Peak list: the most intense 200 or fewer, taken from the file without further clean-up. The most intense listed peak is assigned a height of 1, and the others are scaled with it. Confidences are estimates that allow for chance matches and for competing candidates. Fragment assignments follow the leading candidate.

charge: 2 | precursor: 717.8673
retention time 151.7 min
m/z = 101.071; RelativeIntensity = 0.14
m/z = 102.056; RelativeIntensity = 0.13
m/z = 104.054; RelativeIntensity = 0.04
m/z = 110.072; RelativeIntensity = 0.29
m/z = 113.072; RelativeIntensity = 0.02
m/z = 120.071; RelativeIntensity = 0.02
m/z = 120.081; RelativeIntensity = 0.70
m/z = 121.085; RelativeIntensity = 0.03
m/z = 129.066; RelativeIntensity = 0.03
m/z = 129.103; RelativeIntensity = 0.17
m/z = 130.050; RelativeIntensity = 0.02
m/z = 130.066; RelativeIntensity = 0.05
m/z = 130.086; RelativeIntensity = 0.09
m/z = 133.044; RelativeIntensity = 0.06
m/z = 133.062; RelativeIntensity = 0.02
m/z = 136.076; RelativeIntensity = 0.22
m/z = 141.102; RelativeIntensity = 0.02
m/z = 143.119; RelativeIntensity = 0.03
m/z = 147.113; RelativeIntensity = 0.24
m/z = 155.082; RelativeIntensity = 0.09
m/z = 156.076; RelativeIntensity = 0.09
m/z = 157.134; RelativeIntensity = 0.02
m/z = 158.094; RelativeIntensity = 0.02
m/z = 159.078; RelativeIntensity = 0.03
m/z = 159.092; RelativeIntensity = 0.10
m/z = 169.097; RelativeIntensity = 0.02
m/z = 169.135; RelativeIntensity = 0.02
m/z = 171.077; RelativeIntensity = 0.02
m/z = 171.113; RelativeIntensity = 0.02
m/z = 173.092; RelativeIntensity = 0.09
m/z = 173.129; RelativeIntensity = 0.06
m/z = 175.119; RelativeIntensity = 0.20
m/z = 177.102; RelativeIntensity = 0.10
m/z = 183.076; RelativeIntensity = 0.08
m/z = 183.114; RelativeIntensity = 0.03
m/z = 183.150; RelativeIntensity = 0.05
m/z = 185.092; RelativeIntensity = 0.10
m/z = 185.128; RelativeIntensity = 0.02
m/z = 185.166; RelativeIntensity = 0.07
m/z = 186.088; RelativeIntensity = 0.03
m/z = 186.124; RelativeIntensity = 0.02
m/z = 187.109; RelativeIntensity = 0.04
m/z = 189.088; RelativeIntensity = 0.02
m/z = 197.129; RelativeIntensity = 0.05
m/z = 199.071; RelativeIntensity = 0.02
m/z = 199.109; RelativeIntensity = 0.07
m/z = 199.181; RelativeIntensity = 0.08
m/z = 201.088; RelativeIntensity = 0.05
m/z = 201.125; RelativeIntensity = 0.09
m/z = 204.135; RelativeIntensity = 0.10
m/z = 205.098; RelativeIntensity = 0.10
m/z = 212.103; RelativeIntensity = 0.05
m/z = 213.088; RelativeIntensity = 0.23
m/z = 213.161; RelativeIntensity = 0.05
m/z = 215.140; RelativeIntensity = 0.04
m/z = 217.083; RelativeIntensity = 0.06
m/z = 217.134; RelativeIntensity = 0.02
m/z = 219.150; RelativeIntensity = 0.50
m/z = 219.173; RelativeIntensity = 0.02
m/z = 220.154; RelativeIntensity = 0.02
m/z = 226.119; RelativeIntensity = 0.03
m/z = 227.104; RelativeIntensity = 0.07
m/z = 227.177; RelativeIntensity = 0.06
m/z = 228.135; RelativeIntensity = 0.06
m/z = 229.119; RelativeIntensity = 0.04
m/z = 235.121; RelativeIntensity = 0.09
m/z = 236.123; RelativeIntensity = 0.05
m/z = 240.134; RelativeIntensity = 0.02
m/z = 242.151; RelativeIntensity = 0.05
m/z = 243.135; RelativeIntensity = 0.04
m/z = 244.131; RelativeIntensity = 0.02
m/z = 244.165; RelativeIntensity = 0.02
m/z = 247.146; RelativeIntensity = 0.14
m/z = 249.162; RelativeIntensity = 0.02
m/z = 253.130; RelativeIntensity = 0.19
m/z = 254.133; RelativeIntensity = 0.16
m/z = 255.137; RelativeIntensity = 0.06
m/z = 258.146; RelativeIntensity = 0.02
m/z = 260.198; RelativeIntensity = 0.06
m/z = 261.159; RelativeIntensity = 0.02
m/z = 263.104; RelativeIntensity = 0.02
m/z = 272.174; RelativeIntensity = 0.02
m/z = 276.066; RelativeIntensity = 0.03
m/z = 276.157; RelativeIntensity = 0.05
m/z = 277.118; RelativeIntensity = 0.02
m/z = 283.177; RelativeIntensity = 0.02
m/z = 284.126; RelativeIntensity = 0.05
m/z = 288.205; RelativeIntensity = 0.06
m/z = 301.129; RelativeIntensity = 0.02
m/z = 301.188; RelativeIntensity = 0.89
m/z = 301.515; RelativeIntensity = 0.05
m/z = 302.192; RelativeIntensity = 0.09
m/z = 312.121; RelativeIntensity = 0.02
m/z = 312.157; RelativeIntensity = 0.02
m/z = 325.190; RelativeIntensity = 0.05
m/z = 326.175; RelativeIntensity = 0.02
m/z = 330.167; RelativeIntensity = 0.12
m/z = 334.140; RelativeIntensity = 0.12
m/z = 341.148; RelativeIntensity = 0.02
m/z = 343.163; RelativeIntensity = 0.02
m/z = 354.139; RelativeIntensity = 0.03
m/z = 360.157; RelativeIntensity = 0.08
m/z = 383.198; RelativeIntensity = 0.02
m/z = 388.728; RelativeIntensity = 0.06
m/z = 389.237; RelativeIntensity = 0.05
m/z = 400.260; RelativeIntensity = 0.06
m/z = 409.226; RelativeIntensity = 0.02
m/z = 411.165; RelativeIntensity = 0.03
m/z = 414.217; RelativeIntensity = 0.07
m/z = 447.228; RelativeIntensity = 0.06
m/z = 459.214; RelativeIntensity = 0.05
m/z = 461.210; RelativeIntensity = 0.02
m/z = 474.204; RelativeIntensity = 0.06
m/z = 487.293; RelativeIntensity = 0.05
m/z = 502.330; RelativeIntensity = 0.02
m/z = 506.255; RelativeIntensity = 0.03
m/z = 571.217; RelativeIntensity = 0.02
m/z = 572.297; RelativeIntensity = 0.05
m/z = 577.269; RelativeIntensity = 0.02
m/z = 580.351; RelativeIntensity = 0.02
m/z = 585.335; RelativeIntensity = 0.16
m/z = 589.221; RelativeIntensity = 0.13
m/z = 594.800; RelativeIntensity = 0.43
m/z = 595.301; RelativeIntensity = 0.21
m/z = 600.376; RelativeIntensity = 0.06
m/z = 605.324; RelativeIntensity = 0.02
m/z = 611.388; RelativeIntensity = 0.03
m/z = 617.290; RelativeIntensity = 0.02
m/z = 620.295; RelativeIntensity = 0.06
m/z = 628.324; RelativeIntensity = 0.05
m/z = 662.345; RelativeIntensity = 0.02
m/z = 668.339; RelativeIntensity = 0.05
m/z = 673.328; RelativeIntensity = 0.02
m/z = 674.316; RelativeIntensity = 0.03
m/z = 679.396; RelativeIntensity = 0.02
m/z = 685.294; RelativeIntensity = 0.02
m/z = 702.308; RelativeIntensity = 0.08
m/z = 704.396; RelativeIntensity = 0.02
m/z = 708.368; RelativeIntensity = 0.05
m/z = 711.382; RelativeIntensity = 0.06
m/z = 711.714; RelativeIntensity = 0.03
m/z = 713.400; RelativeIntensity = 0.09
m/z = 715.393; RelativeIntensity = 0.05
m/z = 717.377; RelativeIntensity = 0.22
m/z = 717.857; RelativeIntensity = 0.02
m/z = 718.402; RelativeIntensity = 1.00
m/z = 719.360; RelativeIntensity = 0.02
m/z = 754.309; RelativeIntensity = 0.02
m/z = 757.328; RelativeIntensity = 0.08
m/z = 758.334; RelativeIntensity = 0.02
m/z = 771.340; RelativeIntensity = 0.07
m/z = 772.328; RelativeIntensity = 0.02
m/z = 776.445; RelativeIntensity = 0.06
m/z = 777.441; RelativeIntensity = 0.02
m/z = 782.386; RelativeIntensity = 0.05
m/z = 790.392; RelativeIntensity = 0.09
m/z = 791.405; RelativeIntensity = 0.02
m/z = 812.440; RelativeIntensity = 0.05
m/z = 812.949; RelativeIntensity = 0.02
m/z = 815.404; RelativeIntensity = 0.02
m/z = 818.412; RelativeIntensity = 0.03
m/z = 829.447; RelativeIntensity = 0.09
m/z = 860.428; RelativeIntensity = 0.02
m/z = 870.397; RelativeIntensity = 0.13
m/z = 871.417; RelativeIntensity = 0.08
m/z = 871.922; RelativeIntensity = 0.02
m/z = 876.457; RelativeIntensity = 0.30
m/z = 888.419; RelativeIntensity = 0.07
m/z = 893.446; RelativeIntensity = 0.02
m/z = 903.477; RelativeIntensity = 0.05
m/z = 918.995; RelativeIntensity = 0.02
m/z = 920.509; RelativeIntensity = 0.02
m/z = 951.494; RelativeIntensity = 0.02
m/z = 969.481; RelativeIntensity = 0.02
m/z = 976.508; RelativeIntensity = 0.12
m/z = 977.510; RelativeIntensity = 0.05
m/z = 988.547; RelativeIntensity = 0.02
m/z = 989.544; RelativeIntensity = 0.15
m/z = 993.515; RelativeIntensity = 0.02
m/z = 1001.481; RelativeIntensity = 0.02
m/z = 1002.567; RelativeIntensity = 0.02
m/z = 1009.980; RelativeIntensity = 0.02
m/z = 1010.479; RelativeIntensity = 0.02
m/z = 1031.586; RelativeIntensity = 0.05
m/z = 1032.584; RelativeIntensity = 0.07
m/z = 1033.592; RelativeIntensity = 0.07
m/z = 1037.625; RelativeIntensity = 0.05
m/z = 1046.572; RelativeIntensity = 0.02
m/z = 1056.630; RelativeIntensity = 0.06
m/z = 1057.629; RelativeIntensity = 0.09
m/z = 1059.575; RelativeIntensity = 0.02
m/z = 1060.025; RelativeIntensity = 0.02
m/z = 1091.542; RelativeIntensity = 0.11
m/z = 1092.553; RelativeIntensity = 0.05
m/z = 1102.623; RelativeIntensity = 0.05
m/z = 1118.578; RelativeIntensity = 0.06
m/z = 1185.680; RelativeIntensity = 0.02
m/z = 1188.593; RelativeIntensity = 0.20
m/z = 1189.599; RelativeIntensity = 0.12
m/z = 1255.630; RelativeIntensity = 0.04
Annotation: 147.11 -> y1 +K, 204.14 -> y2 +G, 301.19 -> y3 +P, 400.26 -> y4 +V, 487.29 -> y5 +S, 600.38 -> y6 +L, 715.39 -> y7 +D, 829.45 -> y8 +N, 976.51 -> y9 +F, 1091.54 -> y10 +D, 1188.59 -> y11 +P, 594.80 -> y11(2+), 668.34 -> y12(2+) +F, 247.15 -> b2 +VF, 129.10 -> y1-H2O, 130.09 -> y1-NH3, 186.12 -> y2-H2O, 187.11 -> y2-NH3, 283.18 -> y3-H2O, 219.15 -> a2, 343.16 -> internal NDL, 360.16 -> internal FPD, 474.20 -> internal PDFN, 702.31 -> internal PDFNDL, 120.08 -> F immonium, 121.09 -> F immonium isotope, 220.15 -> a2 isotope, 302.19 -> y3 isotope, 595.30 -> y11(2+) isotope, 977.51 -> y9 isotope, 1092.55 -> y10 isotope, 1189.60 -> y11 isotope
Putative peptide: VFPDFNDLSVPGK
P(correct): 0.99
Other contenders: -
Modified residues: none | Elemental formula: C67H99N15O20 | Calculated mass: 1433.7191 Da | Precursor mass error: +0.7 ppm | Bonds covered: 12 of 12 | Organism: Gallus gallus | Observed mass: 1433.720 Da

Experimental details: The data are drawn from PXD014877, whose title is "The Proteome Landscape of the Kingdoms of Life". Sample conditions: organism: Gallus gallus; fraction: high-pH fraction 7. The enzyme used for digestion was trypsin. Spectra from Q Exactive, fragmentation method HCD.